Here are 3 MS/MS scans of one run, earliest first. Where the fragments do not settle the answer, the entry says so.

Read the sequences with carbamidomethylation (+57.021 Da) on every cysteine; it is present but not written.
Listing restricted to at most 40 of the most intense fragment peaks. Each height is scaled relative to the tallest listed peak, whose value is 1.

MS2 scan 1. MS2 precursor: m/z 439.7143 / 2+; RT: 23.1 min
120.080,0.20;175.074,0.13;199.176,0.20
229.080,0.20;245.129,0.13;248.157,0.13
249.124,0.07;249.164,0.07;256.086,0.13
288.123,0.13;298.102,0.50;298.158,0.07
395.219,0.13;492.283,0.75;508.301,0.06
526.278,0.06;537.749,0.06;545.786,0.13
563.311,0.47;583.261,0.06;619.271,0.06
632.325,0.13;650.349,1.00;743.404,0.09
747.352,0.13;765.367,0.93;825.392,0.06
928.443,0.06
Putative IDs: no reliable match

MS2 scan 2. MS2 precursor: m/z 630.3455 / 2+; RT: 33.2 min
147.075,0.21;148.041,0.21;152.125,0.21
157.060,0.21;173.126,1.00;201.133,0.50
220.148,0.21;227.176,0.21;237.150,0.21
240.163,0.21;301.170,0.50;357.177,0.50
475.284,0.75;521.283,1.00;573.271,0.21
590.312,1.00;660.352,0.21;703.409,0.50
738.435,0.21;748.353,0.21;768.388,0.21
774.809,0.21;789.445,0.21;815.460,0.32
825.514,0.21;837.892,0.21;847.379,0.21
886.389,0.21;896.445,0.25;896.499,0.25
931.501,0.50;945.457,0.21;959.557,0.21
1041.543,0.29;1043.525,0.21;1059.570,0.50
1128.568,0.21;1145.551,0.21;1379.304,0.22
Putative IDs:
* SIQDLIDLSQK 75%
Assigned peaks:
- a(2), 173.126
- internal LI, 227.176
- internal IQD, 357.177
- y(4), 475.284
- y(9)-H2O(2+), 521.283
- y(5), 590.312
- y(6), 703.409
- b(7)-NH3, 768.388
- y(8), 931.501
- y(9)-H2O, 1041.543
- y(9), 1059.570

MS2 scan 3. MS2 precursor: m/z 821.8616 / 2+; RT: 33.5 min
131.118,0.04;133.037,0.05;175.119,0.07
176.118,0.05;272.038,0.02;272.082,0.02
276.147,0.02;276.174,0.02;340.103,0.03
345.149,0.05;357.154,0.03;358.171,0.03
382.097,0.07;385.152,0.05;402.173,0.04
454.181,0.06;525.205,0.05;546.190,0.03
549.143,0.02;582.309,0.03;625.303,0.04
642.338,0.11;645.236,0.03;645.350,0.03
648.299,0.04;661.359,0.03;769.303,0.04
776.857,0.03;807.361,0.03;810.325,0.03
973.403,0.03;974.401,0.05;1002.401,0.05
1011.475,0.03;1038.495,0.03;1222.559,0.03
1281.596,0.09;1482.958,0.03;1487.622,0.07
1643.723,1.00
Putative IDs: not identified

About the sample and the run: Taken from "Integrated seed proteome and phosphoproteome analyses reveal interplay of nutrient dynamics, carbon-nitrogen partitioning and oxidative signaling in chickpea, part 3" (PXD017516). Organism: Cicer arietinum. Sample conditions: material: seed; extract: TiO2 phosphopeptide enrichment. Digestion: trypsin. Note that the instrument was TripleTOF 6600.